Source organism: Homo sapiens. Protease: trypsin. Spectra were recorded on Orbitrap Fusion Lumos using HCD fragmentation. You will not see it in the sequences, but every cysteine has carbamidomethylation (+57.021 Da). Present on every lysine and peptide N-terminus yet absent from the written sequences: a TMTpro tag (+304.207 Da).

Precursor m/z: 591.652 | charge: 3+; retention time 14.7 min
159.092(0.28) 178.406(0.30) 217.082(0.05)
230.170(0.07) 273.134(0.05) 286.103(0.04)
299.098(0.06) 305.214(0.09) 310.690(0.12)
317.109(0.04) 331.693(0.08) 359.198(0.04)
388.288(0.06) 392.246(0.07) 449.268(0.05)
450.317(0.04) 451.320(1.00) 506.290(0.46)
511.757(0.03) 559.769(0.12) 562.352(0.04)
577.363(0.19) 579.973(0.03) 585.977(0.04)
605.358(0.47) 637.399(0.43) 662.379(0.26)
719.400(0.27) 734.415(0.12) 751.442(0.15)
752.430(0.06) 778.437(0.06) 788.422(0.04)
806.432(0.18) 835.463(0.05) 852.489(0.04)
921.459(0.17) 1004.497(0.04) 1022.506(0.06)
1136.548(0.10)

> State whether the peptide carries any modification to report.
Yes, this peptide carries deamidation on N8.

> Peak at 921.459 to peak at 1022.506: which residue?
Taking the difference yields 101.047, in agreement with threonine (T), residue mass 101.048.

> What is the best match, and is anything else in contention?
SGGVGGSN[Deamidated]TNWK
Conf.: very high, 99%
Other possibilities: none found

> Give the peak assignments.
451.320 y1
605.358 b4
506.290 b3
637.399 y2
159.092 Imm-W
719.400 b6
662.379 b5
577.363 a4
806.432 b7
921.459 b8
751.442 y3
734.415 y3-NH3
310.690 y2-NH3++
1136.548 b10
305.214 tag ion
392.246 b1
778.437 a7
1022.506 b9
217.082 internal N[Deamidated]T
449.268 b2
835.463 y4-NH3
585.977 precursor-NH3+++
1004.497 b9-H2O
317.109 internal GGSN[Deamidated]
788.422 b7-H2O
852.489 y4

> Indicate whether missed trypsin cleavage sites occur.
Zero missed sites.

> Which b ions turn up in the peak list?
b1, b2, b3, b4, b5, b6, b7, b8, b9 and b10.

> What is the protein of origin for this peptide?
Replication protein A 70 kDa DNA-binding subunit (RPA1, P27694), residues 432 to 443.

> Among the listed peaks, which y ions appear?
y1, y2, y3 and y4.